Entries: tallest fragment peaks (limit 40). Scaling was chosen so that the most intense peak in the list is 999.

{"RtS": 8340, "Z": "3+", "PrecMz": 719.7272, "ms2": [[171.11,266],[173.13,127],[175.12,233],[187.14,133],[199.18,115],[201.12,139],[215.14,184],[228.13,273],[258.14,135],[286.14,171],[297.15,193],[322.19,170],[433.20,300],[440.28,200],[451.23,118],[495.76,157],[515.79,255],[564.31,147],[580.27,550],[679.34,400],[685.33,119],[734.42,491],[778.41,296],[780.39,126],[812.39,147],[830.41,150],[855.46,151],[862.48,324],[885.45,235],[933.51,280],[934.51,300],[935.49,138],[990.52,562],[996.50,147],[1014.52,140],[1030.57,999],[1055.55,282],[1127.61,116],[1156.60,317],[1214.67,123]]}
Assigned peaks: 175.12 = y1; 322.19 = y2; 451.23 = y3; 564.31 = y4; 734.42 = y6; 862.48 = y7; 933.51 = y8; 1030.57 = y9; 515.79 = y9(2+); 171.11 = b2; 228.13 = b3; 830.41 = b9; 1014.52 = b11; 1127.61 = b12; 297.15 = b4-18; 812.39 = b9-18; 996.50 = b11-18; 187.14 = TI-28 internal; 215.14 = TI internal; 258.14 = LGS internal; 934.51 = y8 iso1
Possible peptides:
* GLGSTQGQTIALPAQGLIEFR - 99%
Theoretical neutral mass: 2156.1590 Da | Explained intensity: 54% | Bonds covered: 12 of 20 | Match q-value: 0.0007 | From protein: Transcriptional activator protein Pur-alpha (Pura, P42669) | Species: Mus musculus | Order not shown by the fragments: G1-L2, S4-T9, I10-A11, G16-L17

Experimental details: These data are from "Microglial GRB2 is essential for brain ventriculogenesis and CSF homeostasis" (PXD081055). Sample origin: Mus musculus. Conditions of this sample: material: whole brain; genotype: wild type (Grb2 fl/fl control). Proteolysis was carried out with trypsin. MS2 spectra: HCD, acquired on Q Exactive Plus.